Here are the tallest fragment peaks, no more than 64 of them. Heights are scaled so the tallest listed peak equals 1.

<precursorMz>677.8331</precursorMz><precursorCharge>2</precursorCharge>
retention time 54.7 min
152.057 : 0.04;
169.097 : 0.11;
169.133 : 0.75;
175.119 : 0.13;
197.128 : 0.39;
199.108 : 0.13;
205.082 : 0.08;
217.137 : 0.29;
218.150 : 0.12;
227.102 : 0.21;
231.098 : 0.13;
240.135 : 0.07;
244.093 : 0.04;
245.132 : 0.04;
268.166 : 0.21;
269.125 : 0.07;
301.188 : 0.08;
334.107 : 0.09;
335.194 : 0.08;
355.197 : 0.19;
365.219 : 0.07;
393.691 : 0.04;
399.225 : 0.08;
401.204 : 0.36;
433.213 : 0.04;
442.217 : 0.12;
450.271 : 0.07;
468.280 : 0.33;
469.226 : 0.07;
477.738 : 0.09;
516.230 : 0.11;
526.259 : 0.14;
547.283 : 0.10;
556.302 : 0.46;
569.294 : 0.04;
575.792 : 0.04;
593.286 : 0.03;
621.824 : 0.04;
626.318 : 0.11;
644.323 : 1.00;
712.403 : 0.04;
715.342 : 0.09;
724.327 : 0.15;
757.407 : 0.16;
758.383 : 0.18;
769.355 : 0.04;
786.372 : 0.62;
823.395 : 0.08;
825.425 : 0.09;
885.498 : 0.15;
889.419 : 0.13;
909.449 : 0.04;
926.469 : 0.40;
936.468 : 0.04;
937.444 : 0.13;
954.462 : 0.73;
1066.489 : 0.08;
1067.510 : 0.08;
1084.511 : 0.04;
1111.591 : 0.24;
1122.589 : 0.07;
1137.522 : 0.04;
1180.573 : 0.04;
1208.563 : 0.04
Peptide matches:
  RYMAAMVNEAAK (90%)
Modified residues: none
Calculated monoisotopic mass: 1353.6533 Da
Precursor error: -1.2 ppm
Matched intensity: 11%
Protein match: Enoyl-CoA hydratase/isomerase/3-hydroxyacyl-CoA dehydrogenase (SPO0772, Q5LVD0)
Location: 606-617
Organism: Ruegeria pomeroyi
Precursor neutral mass: 1353.652 Da
Annotated peaks:
  218.150 y2
  593.286 b5
  724.327 b6
  823.395 b7
  937.444 b8
  469.226 b8(2+)
  1066.489 b9
  1137.522 b10
  1208.563 b11
  401.204 y4-17
  909.449 a8
Probable second peptide in the scan: LMPEKLPPDTSK, 2+, precursor 678.36. Ions: b2 245.132, y3 335.194, y6 644.323, y7 757.407, b10 1122.589

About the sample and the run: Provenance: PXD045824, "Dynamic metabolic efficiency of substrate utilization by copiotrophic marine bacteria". Organisms in this study: Alteromonas macleodii and Ruegeria pomeroyi DSS-3. Sample conditions: strain: DSS-3; material: cells; medium: acetate. The protein sample was treated with trypsin for digestion. The mass spectrometer was Orbitrap Fusion.